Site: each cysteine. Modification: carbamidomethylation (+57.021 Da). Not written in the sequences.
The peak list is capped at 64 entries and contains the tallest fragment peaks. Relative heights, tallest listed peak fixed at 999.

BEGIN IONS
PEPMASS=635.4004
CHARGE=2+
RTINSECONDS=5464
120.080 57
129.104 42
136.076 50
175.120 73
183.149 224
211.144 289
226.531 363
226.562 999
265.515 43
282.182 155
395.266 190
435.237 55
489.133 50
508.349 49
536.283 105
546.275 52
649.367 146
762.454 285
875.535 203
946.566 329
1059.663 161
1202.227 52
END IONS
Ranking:
- IPLALILTPYR (50%)
- LPLALILTPYR (50%)
Neutral mass: 1268.786 Da
Marked peaks under the best match: {"y1": 175.12, "y3": 435.24, "y4": 536.28, "y5": 649.37, "y6": 762.45, "y7": 875.54, "y8": 946.57, "y9": 1059.66, "b2": 211.14, "b4": 395.27, "b5": 508.35, "a2": 183.15, "internal PLA": 282.18, "imm(Y)": 136.08}

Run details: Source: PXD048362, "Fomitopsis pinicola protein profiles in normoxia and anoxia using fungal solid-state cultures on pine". Sample source (organism): Fomitopsis pinicola. The proteins underwent trypsin digestion. Data were collected on Orbitrap Exploris 480.